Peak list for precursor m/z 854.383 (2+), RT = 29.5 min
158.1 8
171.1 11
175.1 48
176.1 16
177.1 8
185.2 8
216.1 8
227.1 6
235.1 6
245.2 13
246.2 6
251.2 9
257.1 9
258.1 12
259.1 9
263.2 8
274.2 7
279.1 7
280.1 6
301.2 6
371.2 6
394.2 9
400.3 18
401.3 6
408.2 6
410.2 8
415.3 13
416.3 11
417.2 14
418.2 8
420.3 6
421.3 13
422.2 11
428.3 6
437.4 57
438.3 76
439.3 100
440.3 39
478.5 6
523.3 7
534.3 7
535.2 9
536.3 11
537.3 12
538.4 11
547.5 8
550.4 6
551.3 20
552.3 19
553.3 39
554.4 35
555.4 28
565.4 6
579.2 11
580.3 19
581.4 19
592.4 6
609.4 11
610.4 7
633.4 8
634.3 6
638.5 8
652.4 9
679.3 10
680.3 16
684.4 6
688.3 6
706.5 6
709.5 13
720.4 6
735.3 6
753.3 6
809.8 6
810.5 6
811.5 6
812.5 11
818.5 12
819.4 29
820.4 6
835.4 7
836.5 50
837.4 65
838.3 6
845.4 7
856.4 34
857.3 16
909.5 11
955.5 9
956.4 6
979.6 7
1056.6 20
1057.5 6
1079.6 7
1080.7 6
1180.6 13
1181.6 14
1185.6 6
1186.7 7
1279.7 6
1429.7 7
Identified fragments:
158.1  y1-NH3
175.1  y1
251.2  a2
279.1  b2
394.2  b3
400.3  y3
401.3  y3 M+1
478.5  y8++
523.3  b4
537.3  y4
638.5  y5
652.4  b5
709.5  y6
735.3  b6-H2O
753.3  b6
856.4  y7
857.3  y7 M+1
955.5  y8
956.4  y8 M+1
1056.6  y9
1057.5  y9 M+1
1185.6  y10
1429.7  y12
Possible peptides:
- DYDEETVFATHPQR | 0.90
Modified residues: none
Formula: C74H106N20O27
Monoisotopic mass: 1706.7536 Da
Bonds covered: 11 of 13
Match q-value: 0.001
Observed mass: 1706.751 Da
Residues the ladder does not order: D1-Y2, P12-Q13

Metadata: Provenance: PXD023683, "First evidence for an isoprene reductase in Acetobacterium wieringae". The sample: organism: enrichment culture (Acetobacterium wieringae and Comamonas sp.); material: cells; medium: H2/bicarbonate minimal medium; treatment: no isoprene; time: 10 days. Digestion protease: trypsin. MS/MS on Orbitrap Fusion Lumos, fragmentation by HCD. The fragment scans are low resolution (about ±0.5 m/z).